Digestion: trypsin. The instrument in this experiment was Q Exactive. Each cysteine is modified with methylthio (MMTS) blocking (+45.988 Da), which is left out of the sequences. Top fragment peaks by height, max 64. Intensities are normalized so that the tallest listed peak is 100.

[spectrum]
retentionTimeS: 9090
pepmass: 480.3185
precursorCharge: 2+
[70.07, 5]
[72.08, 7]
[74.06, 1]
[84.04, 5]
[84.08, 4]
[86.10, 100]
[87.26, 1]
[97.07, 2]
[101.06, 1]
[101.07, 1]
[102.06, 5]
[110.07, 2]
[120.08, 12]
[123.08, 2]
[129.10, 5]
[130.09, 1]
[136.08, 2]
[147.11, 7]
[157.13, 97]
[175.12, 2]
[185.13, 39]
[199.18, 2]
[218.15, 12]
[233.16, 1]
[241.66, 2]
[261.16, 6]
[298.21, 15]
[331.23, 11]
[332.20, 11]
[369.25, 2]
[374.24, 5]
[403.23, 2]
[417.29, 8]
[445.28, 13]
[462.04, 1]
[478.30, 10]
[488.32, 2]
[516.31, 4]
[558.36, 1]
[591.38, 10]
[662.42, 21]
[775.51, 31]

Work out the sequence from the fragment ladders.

Precursor at m/z 480.3185 and 2+, hence neutral mass 958.622 Da.

The y-ion series, read from the C-terminus, with a start of 19.018 (water plus a proton):
y1 147.11: +128.09 = K
y2 218.15: +71.04 = A
y3 331.23: +113.08 = L/I
y4 478.30: +147.07 = F
y5 591.38: +113.08 = L/I
y6 662.42: +71.04 = A
y7 775.51: +113.09 = L/I
The last y ion falls 184.12 short of MH+, which corresponds to a gap that could be A + L/I

b series from the N-terminal end, starting value H+ (1.007):
b2 185.13: +184.12 = a gap that could be A + L/I
b3 298.21: +113.08 = L/I
b4 369.25: +71.04 = A

Putting the steps together: [184.12 Da]LALFLAK. This is not a full sequence. Mass does not tell L from I, so L stands for either.

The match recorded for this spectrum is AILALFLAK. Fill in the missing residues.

AI weighs 184.121, for the gap of 184.12.
Calculated mass 958.622 Da; observed 958.622 Da.

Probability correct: 0.99
Assignments:
84.08 immonium K-NH3
86.10 immonium L/I
120.08 immonium F
129.10 y1-H2O
130.09 y1-NH3
147.11 y1
157.13 a2
185.13 b2
218.15 y2
233.16 LF-CO internal
261.16 LF internal
298.21 b3
331.23 y3
332.20 ALF internal
369.25 b4
374.24 LFL internal
445.28 LALF internal
478.30 y4
591.38 y5
662.42 y6
775.51 y7